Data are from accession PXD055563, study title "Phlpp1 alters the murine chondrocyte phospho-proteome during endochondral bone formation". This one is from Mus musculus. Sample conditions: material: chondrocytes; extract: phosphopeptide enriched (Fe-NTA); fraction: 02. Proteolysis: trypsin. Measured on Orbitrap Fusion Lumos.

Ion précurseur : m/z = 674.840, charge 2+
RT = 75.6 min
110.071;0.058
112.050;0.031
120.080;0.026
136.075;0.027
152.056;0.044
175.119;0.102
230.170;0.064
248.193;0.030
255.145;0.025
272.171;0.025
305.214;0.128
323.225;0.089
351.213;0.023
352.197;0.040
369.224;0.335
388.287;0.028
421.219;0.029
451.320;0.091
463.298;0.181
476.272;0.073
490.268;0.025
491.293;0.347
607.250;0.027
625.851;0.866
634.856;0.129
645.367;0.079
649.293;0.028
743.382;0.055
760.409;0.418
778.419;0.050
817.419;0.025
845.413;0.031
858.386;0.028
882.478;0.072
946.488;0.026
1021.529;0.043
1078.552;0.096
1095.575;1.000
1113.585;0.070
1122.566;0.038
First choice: (+304.21)-WPGPAS(+79.97)PPR
Confidence: 99%
Formula: C53[13C]7H91N14[15N]2O17P
Theoretical neutral mass: 1347.6661 Da
Matched intensity: 54%
From protein: Activated CDC42 kinase 1 (Tnk2, O54967)
Precursor neutral mass: 1347.665 Da
Stretches of unproven order: P2-G3, P4-S6
Peak identities:
- 175.12: y1+
- 272.17: y2+
- 369.22: y3+
- 858.39: y8+
- 491.29: b1+
- 645.37: b3+
- 255.15: y2-NH3+
- 351.21: y3-H2O+
- 352.20: y3-NH3+
- 760.41: y8-H3PO4+
- 882.48: b6-H3PO4+
- 463.30: a1+
- 625.85: p-H3PO4++
- 305.21: intact tag